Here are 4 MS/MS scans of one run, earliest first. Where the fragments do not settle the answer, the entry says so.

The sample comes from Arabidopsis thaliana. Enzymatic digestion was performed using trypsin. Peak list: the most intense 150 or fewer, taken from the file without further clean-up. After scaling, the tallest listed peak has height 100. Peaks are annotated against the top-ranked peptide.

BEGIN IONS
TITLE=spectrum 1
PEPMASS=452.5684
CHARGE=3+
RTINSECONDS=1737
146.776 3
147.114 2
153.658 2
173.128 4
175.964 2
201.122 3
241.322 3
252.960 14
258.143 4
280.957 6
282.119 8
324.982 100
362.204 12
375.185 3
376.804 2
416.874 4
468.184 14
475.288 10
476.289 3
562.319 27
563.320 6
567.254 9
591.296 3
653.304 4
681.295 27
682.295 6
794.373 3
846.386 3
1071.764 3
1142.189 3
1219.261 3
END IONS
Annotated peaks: y1 147.114 | y3 362.204 | y4 475.288 | y5 562.319 | b2 282.119 | b4 468.184 | b5 567.254 | b6 681.295 | b7 794.373 | y2-NH3 258.143 | a6 653.304 | IS-CO internal 173.128 | IS internal 201.122 | y4 13C 476.289 | y5 13C 563.320 | b6 13C 682.295
Best hit: [+57.0215]-SHGEVNISLSQK
Confidence: 40%
Other candidates: SH[+57.0215]GEVNISLSQK - 30%

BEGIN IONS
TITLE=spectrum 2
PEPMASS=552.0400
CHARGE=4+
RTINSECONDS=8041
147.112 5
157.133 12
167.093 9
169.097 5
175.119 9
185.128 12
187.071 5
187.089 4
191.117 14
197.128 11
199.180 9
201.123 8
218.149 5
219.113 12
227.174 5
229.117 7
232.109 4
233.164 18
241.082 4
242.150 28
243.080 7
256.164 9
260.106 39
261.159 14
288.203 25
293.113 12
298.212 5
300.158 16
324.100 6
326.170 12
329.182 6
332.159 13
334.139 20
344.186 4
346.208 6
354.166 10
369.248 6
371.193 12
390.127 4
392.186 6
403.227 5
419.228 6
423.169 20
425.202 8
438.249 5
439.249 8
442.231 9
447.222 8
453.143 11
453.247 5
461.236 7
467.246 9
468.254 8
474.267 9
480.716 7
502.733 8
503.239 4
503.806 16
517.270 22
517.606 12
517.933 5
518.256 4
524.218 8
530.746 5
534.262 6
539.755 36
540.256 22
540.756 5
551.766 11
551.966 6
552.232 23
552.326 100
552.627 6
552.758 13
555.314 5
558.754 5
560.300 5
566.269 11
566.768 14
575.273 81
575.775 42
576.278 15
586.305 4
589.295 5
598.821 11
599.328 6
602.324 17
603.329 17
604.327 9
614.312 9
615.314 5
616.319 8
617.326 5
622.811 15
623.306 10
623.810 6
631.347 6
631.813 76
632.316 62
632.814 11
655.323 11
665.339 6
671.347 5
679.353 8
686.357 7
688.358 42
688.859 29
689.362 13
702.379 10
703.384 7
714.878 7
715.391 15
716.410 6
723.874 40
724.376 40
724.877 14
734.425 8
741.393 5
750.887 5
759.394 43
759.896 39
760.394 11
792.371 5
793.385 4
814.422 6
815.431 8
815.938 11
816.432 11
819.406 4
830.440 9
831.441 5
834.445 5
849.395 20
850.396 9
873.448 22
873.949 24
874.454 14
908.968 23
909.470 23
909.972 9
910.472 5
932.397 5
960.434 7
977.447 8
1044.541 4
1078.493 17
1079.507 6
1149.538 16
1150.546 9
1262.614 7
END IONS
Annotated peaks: y1 147.112 | y2 218.149 | y3 346.208 | y4 461.236 | y5 655.323 | y5+++ 219.113 | y6 792.371 | y7 849.395 | y7++ 425.202 | y8 977.447 | y9 1078.493 | y9++ 539.755 | y10 1149.538 | y11 1262.614 | y11++ 631.813 | y13++ 723.874 | y15++ 815.938 | y16++ 873.448 | y17++ 908.968 | b3 242.150 | b6 575.273 | b7 688.358 | b8 759.394 | b9 830.440 | y2-NH3 201.123 | y3-NH3 329.182 | y8-NH3 960.434 | y8-NH3++ 480.716 | y9-H2O++ 530.746 | y10-H2O++ 566.269 | y10-NH3++ 566.768 | y11-H2O++ 622.811 | y12-H2O++ 679.353 | y13-H2O++ 714.878 | y14-NH3++ 750.887 | b8-H2O 741.393 | AL-CO internal 157.133 | AL internal 185.128 | AD internal 187.071 | LL-CO internal 199.180 | LL internal 227.174 | DL internal 229.117 | LF-CO internal 233.164 | LAA internal 256.164 | LF internal 261.159 | ALL internal 298.212 | FAD internal 334.139 | LAAL internal 369.248 | ADLA internal 371.193 | LFAD internal 447.222 | y9++ 13C 540.256 | y9++ 13C2 540.756 | b6 13C 576.278 | y11-H2O++ 13C 623.306 | y11-H2O++ 13C2 623.810 | y11++ 13C 632.316 | y11++ 13C2 632.814 | b7 13C 689.362 | y13++ 13C 724.376 | y13++ 13C2 724.877 | b8 13C 760.394 | b9 13C 831.441 | y7 13C 850.396 | y16++ 13C 873.949 | y16++ 13C2 874.454 | y17++ 13C 909.470 | y17++ 13C2 909.972 | y17++ 13C3 910.472 | y10 13C 1150.546
Best hit: GALFADLAALLATQGHH[+57.0215]DQAK
Confidence: 65%
Other candidates: GALFADLAALLATQGH[+57.0215]HDQAK - 5%

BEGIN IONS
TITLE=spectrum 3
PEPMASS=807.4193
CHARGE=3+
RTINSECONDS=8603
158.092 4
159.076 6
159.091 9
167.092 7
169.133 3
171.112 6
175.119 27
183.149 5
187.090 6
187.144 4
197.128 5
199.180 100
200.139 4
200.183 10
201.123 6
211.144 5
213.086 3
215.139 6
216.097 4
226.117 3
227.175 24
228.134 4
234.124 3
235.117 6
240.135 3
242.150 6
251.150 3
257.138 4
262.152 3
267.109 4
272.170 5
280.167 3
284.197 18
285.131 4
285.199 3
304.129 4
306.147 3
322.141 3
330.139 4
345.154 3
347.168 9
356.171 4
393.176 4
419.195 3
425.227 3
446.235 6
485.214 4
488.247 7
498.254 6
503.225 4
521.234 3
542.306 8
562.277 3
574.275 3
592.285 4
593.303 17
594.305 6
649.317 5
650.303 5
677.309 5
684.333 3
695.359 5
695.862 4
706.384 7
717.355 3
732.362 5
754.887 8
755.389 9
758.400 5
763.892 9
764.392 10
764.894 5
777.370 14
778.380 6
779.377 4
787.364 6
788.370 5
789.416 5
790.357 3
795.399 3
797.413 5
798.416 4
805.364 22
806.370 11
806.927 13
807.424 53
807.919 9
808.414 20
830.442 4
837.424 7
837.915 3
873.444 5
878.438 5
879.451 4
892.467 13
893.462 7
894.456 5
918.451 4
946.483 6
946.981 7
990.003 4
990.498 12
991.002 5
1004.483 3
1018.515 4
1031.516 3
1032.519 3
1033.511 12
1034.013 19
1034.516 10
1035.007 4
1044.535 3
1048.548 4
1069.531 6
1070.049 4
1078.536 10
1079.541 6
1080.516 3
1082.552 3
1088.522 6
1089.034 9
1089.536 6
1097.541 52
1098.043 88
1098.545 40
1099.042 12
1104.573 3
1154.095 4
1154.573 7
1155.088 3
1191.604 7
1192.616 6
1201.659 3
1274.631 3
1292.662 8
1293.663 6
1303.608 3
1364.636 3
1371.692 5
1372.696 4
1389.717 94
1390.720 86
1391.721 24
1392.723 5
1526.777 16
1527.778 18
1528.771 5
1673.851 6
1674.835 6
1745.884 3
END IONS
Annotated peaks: y1 175.119 | y3 347.168 | y4 446.235 | y5 593.303 | y6 706.384 | y7 892.467 | y8 1078.536 | y9 1191.604 | y10 1292.662 | y11 1389.717 | y11++ 695.359 | y12 1526.777 | y12++ 763.892 | y13 1673.851 | y13++ 837.424 | y15++ 946.483 | y16++ 990.003 | y17++ 1033.511 | y19++ 1097.541 | b2 227.175 | b3 284.197 | y1-NH3 158.092 | y3-NH3 330.139 | y12-H2O++ 754.887 | y19-NH3++ 1089.034 | a2 199.180 | p+++ 807.424 | AS internal 159.076 | IG internal 171.112 | TL-CO internal 187.144 | TL-H2O internal 197.128 | TL internal 215.139 | GAS internal 216.097 | HP internal 235.117 | IGA internal 242.150 | SSF-H2O internal 304.129 | SFA internal 306.147 | SSF internal 322.141 | AFH internal 356.171 | ASSF internal 393.176 | FVGD internal 419.195 | PTLE[+57.0215] internal 498.254 | PTLE[+57.0215]W internal 684.333 | imm W 159.091 | a2 13C 200.183 | b3 13C 285.199 | y5 13C 594.305 | y11++ 13C 695.862 | y12-H2O++ 13C 755.389 | y12++ 13C 764.392 | y12++ 13C2 764.894 | y15++ 13C 946.981 | y17++ 13C 1034.013 | y17++ 13C2 1034.516 | y8 13C 1079.541 | y19-NH3++ 13C 1089.536 | y19++ 13C 1098.043 | y19++ 13C2 1098.545 | y19++ 13C3 1099.042 | y9 13C 1192.616 | y10 13C 1293.663 | y11 13C 1390.720 | y11 13C2 1391.721 | y11 13C3 1392.723 | y12 13C 1527.778 | y12 13C2 1528.771
Best hit: LIGASSFAFHPTLE[+57.0215]WIFVGDR
Confidence: 90%
Other candidates: none
Theoretical neutral mass: 2419.2325 Da
Bond coverage: 17 of 20

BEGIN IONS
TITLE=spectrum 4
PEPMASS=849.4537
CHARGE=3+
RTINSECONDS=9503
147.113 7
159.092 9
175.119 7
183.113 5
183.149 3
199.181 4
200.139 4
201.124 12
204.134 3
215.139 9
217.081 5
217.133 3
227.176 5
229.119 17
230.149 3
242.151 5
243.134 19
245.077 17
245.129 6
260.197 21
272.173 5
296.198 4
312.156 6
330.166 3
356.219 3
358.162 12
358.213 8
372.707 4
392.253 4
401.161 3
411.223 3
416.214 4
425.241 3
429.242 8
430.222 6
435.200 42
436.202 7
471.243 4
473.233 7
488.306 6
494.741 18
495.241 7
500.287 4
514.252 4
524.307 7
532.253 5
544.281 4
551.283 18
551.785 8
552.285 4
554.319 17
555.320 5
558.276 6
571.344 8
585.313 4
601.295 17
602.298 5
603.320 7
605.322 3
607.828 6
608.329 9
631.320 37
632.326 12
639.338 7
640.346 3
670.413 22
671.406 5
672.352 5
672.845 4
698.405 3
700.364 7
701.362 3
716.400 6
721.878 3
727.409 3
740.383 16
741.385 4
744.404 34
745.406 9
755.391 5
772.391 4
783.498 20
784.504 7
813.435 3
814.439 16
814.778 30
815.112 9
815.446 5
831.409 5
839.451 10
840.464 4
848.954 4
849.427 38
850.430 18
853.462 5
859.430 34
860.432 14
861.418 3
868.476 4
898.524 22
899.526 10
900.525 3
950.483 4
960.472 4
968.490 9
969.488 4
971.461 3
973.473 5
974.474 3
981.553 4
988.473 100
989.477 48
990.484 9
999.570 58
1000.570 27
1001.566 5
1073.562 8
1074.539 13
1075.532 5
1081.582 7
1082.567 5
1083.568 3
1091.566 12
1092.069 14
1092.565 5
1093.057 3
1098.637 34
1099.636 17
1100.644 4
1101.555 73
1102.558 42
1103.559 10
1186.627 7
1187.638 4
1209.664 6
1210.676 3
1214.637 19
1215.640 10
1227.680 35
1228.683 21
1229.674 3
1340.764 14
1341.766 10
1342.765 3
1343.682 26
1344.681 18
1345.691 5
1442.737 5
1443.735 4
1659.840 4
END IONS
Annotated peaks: no assignments
Best hit: no confident match